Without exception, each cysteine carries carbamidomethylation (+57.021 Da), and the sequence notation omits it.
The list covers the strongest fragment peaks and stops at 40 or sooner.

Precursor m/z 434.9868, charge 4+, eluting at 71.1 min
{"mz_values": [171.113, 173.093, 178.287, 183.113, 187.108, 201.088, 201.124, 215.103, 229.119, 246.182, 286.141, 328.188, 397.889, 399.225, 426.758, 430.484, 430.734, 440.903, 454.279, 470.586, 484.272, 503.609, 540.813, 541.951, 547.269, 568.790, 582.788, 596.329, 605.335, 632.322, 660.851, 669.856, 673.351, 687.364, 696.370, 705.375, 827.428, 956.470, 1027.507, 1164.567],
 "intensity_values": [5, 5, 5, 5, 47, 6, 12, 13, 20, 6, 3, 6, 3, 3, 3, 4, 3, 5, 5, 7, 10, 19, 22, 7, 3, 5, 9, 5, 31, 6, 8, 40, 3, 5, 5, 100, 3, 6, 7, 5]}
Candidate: IDVAEELDRLEAHVK (prob. 0.99)
Share of listed intensity explained: 85%; Taxon: Escherichia coli; Measured neutral mass: 1735.918 Da; Order not shown by the fragments: R9-E11, A12-H13, V14-K15
Peak identities: 171.113 [int(VA)], 173.093 [int(AE-CO)], 187.108 [int(DV-CO)], 201.088 [int(AE)], 201.124 [a2], 215.103 [int(DV)], 229.119 [b2], 246.182 [y2], 286.141 [int(DVA)], 328.188 [b3], 399.225 [b4], 426.758 [y7^2+], 430.484 [precursor-H2O^4+], 430.734 [precursor-NH3^4+], 454.279 [y4], 470.586 [y12^3+], 484.272 [y8^2+], 503.609 [y13^3+], 540.813 [y9^2+], 541.951 [y14^3+], 596.329 [y10-H2O^2+], 605.335 [y10^2+], 660.851 [y11-H2O^2+], 669.856 [y11^2+], 696.370 [y12-H2O^2+], 705.375 [y12^2+]

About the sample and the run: Origin (species): Escherichia coli. The sample: fraction: peptide SEC fraction 10. Proteolytic enzyme: trypsin. Recorded with HCD fragmentation (instrument: Orbitrap Fusion Lumos).